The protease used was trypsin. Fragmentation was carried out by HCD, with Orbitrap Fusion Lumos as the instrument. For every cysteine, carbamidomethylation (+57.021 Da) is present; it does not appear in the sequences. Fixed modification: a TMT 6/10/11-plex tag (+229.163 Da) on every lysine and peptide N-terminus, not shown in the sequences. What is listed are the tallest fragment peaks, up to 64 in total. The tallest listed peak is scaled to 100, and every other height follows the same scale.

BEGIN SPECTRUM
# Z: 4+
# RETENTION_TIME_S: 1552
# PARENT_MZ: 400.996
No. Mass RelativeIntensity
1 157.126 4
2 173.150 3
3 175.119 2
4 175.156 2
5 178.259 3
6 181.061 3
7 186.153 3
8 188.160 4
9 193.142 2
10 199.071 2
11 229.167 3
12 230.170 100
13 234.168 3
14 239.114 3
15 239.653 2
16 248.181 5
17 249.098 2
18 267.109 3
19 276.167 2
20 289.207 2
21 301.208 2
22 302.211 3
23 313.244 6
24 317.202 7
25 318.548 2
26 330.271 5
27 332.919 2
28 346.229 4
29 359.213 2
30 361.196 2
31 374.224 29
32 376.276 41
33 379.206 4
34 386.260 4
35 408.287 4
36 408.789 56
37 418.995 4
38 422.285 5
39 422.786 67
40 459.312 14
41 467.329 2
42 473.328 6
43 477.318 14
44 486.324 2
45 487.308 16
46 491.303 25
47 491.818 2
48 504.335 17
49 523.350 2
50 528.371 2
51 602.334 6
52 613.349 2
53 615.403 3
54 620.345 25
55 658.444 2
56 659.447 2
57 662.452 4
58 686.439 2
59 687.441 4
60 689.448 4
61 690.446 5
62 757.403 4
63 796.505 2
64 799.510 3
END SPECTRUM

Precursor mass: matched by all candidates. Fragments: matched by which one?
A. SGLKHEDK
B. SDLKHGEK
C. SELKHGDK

Answer: A, SGLKHEDK. b and y ions with a match: 10 for A, 3 for B and 4 for C.

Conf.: confident, 99%
Interpreted peaks:
cleaved tag	230.170
b4^2+	422.786
y1	376.276
b2	374.224
y2	491.303
y3	620.345
b3	487.308
a3	459.312
b1	317.202
y3-18	602.334
y4	757.403
a2	346.229
y4^2+	379.206
internal HE	267.109
internal HE-28	239.114
a1	289.207
internal HE-18	249.098
internal GLK	528.371
b7^2+	613.349